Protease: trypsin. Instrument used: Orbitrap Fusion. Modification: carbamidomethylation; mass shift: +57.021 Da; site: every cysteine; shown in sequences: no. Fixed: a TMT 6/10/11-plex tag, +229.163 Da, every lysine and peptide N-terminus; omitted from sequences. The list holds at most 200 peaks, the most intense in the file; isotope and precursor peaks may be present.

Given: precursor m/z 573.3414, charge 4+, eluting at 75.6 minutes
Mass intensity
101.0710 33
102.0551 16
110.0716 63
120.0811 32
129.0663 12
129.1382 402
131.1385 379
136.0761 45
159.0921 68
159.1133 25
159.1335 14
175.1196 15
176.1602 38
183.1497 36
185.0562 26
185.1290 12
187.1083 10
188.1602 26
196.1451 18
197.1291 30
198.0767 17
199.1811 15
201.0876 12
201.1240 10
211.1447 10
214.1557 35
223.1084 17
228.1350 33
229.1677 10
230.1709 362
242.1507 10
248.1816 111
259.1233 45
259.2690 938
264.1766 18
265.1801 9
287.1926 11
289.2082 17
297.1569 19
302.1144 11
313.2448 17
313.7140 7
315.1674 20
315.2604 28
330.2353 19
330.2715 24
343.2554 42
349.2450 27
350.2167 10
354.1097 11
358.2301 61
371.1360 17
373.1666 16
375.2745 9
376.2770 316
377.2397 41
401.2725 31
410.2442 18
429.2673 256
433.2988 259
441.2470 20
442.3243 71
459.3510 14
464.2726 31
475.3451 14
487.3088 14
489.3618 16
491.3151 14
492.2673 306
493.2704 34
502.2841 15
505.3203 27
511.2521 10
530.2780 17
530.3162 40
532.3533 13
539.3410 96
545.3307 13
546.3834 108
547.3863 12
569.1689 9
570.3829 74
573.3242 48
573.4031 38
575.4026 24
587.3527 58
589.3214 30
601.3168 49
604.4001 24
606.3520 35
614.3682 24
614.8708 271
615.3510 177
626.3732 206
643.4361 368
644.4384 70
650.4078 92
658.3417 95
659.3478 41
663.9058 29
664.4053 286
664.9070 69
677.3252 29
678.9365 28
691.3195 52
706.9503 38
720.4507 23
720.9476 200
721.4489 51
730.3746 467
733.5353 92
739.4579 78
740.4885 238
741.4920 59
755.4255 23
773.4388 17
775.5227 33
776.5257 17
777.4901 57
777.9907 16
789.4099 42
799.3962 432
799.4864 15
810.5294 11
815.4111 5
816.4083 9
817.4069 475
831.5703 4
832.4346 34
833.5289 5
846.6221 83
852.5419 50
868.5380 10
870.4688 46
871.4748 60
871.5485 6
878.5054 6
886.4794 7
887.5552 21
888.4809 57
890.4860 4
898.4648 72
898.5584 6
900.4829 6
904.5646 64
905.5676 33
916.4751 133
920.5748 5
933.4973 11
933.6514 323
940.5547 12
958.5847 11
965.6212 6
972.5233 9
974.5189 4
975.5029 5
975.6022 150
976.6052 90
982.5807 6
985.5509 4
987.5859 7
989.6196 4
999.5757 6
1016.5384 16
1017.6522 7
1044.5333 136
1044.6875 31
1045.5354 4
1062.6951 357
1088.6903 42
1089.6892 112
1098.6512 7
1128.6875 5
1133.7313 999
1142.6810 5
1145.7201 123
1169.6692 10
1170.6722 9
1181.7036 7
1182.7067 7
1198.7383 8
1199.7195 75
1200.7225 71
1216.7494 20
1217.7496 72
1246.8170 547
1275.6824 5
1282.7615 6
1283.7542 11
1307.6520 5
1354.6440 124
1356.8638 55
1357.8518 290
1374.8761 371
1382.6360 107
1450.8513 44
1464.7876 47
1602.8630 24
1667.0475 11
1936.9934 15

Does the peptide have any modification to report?
Yes, the peptide bears deamidation on N5.

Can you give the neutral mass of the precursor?
Subtract 1.00728 from the m/z and multiply the result by 4: 2289.336 Da.

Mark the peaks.
1133.7313: y6 | 1246.8170: y7 | 817.4069: b6 | 730.3746: b5 | 799.3962: b6-H2O | 129.1382: reporter ion | 131.1385: reporter ion | 1374.8761: y8 | 230.1709: whole tag | 1062.6951: y5 | 933.6514: y4 | 376.2770: y1 | 1357.8518: y8-NH3 | 429.2673: b3 | 615.3510: b4 | 1044.5333: b8 | 916.4751: b7 | 733.5353: y2 | 846.6221: y3 | 898.4648: b7-H2O | 159.0921: imm(W) | 358.2301: b2 | 587.3527: a4 | 888.4809: a7 | 1356.8638: y8-H2O | 789.4099: a6 | 214.1557: int(QI-CO) | 228.1350: int(VQ) | 101.0710: imm(Q) | 1044.6875: y5-H2O | 401.2725: a3 | 678.9365: y8-H2O++ | 159.1133: int(SV-CO) | 315.1674: int(SVQ) | 297.1569: int(SVQ-H2O) | 330.2353: a2 | 1016.5384: a8 | 102.0551: imm(E) | 185.1290: int(IA) | 201.0876: int(AE) | 302.1144: int(WN(+0.98)) | 287.1926: b1 | 201.1240: int(SL) | 242.1507: int(QI) | 187.1083: int(SV) | 1045.5354: b8 isotope

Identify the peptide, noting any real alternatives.
* GAAWN(+0.98)SVQIAESLKK | 99%

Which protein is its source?
Aspartate-semialdehyde dehydrogenase (asd, Q04797), residues 328 to 342.

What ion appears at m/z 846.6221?
The ion y3 gives the peak at m/z 846.6221; it corresponds to the last 3 residues (LKK), charge 1+.